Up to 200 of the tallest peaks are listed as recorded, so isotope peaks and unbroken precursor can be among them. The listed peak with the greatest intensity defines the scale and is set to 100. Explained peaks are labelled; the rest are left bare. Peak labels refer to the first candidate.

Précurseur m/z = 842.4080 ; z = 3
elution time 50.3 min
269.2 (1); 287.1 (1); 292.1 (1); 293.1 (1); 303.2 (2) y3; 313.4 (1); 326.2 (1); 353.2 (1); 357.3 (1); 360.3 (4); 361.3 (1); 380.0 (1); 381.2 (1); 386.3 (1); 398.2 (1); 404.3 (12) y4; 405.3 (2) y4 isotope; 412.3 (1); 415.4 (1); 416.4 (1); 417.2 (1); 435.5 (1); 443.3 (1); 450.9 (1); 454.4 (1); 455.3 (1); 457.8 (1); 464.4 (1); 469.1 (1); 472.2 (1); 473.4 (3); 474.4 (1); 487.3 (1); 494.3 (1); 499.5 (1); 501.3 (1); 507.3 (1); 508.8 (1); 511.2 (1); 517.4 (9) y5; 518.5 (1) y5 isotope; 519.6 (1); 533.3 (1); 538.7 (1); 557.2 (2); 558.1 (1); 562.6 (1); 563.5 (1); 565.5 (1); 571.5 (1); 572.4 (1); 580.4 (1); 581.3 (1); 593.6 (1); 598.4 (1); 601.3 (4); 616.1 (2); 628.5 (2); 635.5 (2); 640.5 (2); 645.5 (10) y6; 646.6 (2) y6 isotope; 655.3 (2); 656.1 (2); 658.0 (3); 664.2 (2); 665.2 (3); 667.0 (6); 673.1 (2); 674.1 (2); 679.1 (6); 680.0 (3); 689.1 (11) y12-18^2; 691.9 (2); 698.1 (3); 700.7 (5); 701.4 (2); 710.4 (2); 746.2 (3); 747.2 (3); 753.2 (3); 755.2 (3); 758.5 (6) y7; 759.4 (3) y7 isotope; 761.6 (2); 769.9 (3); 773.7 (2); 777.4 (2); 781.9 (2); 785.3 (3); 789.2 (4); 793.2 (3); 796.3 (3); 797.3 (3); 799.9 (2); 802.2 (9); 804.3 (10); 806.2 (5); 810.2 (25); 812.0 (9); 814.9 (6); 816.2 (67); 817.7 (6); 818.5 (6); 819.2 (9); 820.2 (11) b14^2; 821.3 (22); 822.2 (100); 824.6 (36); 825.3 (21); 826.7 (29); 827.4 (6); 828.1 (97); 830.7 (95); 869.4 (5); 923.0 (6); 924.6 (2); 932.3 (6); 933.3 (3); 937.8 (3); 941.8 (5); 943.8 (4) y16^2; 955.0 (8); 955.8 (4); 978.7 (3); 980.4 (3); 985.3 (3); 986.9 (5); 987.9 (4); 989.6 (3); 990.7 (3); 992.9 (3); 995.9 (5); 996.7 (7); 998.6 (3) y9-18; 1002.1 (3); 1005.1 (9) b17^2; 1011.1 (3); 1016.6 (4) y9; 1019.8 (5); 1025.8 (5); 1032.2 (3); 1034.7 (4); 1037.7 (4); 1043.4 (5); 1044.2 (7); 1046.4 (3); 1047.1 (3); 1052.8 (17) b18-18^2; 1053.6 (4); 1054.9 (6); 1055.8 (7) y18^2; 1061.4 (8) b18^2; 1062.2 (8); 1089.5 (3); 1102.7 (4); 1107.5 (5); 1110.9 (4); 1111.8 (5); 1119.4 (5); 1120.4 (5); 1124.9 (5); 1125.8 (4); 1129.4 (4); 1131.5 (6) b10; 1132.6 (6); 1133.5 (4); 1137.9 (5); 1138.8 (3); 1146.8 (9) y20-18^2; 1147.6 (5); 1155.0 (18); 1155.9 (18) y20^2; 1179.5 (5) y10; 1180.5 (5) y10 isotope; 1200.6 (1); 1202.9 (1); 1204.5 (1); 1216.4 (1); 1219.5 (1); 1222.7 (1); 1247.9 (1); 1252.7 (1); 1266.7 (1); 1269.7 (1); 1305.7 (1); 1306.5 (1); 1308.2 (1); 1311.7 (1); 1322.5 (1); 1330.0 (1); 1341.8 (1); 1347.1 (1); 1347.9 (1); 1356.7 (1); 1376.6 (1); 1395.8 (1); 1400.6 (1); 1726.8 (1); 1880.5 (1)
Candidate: SKAEAESLYQSKYEELQITAGR with an aluminium ion in place of three protons (+23.958 Da); the site is not settled [90%]
Species: Homo sapiens

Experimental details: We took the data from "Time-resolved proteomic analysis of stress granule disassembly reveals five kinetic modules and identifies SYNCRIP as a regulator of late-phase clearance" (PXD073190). Sample species: Homo sapiens. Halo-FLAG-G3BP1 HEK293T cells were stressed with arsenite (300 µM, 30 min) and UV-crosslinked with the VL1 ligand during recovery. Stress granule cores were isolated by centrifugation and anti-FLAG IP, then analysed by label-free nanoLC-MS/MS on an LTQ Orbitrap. Conditions of this sample: strain: HEK293T; material: stress granule cores (cells); genotype: Halo-FLAG-G3BP1 expression; treatment: sodium arsenite stress then recovery, VL1 UV crosslinking; dose: 300 µM arsenite, 30 min; extract: anti-FLAG immunoprecipitation of G3BP1-proximal proteins. Cleaved with trypsin. Fragmentation: CID; instrument: LTQ Orbitrap. Fragment masses are of low resolution, good to about 0.5 m/z.